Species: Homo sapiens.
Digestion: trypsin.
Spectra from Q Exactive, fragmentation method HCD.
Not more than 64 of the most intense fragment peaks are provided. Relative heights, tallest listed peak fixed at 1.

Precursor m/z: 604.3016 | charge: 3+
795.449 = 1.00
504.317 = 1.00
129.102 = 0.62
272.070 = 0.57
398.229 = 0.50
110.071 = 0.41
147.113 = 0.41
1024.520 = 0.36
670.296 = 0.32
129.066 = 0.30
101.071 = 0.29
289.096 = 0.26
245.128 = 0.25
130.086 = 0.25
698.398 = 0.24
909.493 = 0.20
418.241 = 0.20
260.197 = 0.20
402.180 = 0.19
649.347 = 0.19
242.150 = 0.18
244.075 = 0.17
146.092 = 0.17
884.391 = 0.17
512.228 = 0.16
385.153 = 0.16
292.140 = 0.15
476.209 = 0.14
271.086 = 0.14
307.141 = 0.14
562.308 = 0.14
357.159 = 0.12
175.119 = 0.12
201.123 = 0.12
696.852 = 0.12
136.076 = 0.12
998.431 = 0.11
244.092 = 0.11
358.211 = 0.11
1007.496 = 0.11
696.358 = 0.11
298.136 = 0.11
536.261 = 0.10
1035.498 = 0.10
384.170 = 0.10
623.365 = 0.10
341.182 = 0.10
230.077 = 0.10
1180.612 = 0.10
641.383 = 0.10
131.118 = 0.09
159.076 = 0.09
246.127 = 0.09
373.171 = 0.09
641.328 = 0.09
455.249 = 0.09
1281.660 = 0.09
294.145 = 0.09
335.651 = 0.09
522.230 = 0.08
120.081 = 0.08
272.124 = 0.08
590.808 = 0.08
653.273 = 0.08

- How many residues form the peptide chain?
  16 residues long.

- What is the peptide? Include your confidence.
  1) QC[+57.0215]IQTGVDNPGHPFIK (99%)

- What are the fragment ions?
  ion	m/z
y7	795.449
y4	504.317
y1-18	129.102
b2-17	272.070
y7^2	398.229
Imm-H	110.071
y1	147.113
y9	1024.520
b6-18	670.296
a1	101.071
b2	289.096
int PF	245.128
y1-17	130.086
y6	698.398
y8	909.493
y2	260.197
b3	402.180
int PGHPFI	649.347
int IQ	242.150
b8-18	884.391
b4-18	512.228
b3-17	385.153
int PGH	292.140
b2-18	271.086
y13-17^2	696.852
b9-18	998.431
int PFI	358.211
y9-17	1007.496
y13-18^2	696.358
int PGHPF	536.261
b3-18	384.170
int DN	230.077
y11	1180.612
int TG	159.076
int TGVD	373.171
y12^2	641.328
y8^2	455.249
y12	1281.660
Imm-F	120.081
int GVD	272.124
y11^2	590.808

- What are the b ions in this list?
  b2 and b3.

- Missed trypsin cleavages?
  None.